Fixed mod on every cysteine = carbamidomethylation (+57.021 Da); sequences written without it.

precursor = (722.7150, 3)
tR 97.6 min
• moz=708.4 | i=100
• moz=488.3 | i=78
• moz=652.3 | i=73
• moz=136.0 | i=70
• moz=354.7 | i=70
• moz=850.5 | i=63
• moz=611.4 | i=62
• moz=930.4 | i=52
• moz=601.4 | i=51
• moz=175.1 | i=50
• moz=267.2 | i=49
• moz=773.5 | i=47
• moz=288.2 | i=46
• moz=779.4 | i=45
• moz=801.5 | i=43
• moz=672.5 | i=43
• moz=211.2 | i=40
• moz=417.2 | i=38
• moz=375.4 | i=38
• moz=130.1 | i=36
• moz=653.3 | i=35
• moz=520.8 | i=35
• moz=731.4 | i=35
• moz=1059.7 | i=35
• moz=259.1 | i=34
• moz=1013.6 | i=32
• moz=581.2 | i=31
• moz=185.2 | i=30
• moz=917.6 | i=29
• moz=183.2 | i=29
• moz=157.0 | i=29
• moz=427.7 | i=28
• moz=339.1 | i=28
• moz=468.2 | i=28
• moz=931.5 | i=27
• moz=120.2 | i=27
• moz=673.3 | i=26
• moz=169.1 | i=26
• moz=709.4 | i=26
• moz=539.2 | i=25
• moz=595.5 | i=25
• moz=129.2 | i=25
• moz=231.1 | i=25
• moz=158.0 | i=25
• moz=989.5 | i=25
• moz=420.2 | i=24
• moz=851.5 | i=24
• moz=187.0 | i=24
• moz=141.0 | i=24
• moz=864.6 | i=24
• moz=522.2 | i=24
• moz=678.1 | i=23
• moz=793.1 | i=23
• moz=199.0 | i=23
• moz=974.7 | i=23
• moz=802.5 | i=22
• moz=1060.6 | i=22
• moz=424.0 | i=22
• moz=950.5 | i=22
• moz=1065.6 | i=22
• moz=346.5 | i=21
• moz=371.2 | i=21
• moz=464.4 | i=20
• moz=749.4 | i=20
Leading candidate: M[Oxidation]FDEFKEPLYAAPPLLLR (99%)
Chemical formula: C103H156N22O27S
Calculated monoisotopic mass: 2165.1231 Da
Precursor mass error: +0.0 ppm
Matched intensity: 32%
Backbone bonds with an ion: 9 of 17
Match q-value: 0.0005
Measured neutral mass: 2165.123 Da
Peak identities:
• moz=708.4 | i=100 | ion=y6
• moz=488.3 | i=78 | ion=?
• moz=652.3 | i=73 | ion=?
• moz=136.0 | i=70 | ion=immonium Y
• moz=354.7 | i=70 | ion=y6++
• moz=850.5 | i=63 | ion=y8
• moz=611.4 | i=62 | ion=y5
• moz=930.4 | i=52 | ion=?
• moz=601.4 | i=51 | ion=?
• moz=175.1 | i=50 | ion=y1
• moz=267.2 | i=49 | ion=a2
• moz=773.5 | i=47 | ion=?
• moz=288.2 | i=46 | ion=y2
• moz=779.4 | i=45 | ion=y7
• moz=801.5 | i=43 | ion=?
• moz=672.5 | i=43 | ion=?
• moz=211.2 | i=40 | ion=?
• moz=417.2 | i=38 | ion=?
• moz=375.4 | i=38 | ion=?
• moz=130.1 | i=36 | ion=?
• moz=653.3 | i=35 | ion=?
• moz=520.8 | i=35 | ion=b8++
• moz=731.4 | i=35 | ion=?
• moz=1059.7 | i=35 | ion=?
• moz=259.1 | i=34 | ion=?
• moz=1013.6 | i=32 | ion=y9
• moz=581.2 | i=31 | ion=?
• moz=185.2 | i=30 | ion=?
• moz=917.6 | i=29 | ion=?
• moz=183.2 | i=29 | ion=?
• moz=157.0 | i=29 | ion=y1-H2O
• moz=427.7 | i=28 | ion=?
• moz=339.1 | i=28 | ion=?
• moz=468.2 | i=28 | ion=?
• moz=931.5 | i=27 | ion=?
• moz=120.2 | i=27 | ion=?
• moz=673.3 | i=26 | ion=?
• moz=169.1 | i=26 | ion=?
• moz=709.4 | i=26 | ion=y6 iso1
• moz=539.2 | i=25 | ion=b4
• moz=595.5 | i=25 | ion=?
• moz=129.2 | i=25 | ion=?
• moz=231.1 | i=25 | ion=?
• moz=158.0 | i=25 | ion=?
• moz=989.5 | i=25 | ion=?
• moz=420.2 | i=24 | ion=?
• moz=851.5 | i=24 | ion=y8 iso1
• moz=187.0 | i=24 | ion=?
• moz=141.0 | i=24 | ion=?
• moz=864.6 | i=24 | ion=?
• moz=522.2 | i=24 | ion=?
• moz=678.1 | i=23 | ion=?
• moz=793.1 | i=23 | ion=?
• moz=199.0 | i=23 | ion=?
• moz=974.7 | i=23 | ion=?
• moz=802.5 | i=22 | ion=?
• moz=1060.6 | i=22 | ion=?
• moz=424.0 | i=22 | ion=?
• moz=950.5 | i=22 | ion=?
• moz=1065.6 | i=22 | ion=?
• moz=346.5 | i=21 | ion=?
• moz=371.2 | i=21 | ion=?
• moz=464.4 | i=20 | ion=?
• moz=749.4 | i=20 | ion=?

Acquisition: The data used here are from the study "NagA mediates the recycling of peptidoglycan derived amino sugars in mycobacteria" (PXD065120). Source organism: Mycolicibacterium smegmatis. Experimental condition: material: whole cells; medium: Middlebrook 7H9; time: mid-exponential phase (OD600 0.8); genotype: nagA deletion mutant. Peptides were generated by digestion with trypsin. Instrument: Orbitrap Fusion. Fragments were measured at unit resolution, so match them within 0.5 m/z.